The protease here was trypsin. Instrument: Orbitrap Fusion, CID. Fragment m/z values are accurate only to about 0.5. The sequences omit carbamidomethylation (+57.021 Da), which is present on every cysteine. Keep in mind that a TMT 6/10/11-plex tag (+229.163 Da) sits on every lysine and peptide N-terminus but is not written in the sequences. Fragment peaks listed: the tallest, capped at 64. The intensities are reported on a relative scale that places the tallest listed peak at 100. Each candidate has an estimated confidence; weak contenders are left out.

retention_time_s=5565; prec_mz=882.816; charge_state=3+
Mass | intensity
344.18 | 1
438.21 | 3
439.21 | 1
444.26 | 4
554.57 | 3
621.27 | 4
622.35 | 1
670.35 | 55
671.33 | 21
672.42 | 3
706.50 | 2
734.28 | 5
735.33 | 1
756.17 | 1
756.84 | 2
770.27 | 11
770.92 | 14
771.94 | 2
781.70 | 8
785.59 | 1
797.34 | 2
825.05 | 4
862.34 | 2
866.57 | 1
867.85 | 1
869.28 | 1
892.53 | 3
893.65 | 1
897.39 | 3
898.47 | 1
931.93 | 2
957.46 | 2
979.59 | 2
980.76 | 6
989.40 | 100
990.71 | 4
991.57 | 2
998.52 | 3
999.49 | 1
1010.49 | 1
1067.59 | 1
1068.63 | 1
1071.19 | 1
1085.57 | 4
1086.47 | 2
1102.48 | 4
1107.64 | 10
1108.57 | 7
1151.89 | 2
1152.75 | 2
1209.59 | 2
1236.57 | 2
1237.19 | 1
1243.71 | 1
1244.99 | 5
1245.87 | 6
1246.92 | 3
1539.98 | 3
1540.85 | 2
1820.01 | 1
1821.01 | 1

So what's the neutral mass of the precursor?
2645.426 Da, calculated as (m/z − 1.00728) × 3.

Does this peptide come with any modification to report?
Modifications to report: none.

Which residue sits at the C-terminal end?
Arginine, R.

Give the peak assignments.
y4 (444.26); y6 +PE (670.35); y9 +PQD (1010.49); y10 +P (1107.64); y10++ (554.57); y12++ +PK (781.70); y13++ +S (825.05); b1 +N (344.18); b3 +YN (621.27); b4 +I (734.28); b5 +Y (897.39); b6 +T (998.52); b7 +S (1085.57); b9 +PK (1539.98); b9++ (770.92); b13++ (989.40); b3 iso1 (622.35); y6 iso1 (671.33); b4 iso1 (735.33); b5 iso1 (898.47); b6 iso1 (999.49); b7 iso1 (1086.47); y10 iso1 (1108.57); b9 iso1 (1540.85)

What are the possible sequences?
* NYNIYTSPKPPQDPEVLGR, 99%

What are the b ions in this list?
b1, b3, b4, b5, b6, b7, b9 and b13.

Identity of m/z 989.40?
Peak at m/z 989.40, assigned b13++: the first 13 residues (NYNIYTSPKPPQD), charge 2+.

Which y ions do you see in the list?
y4, y6, y9, y10, y12 and y13.

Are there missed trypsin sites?
No missed sites.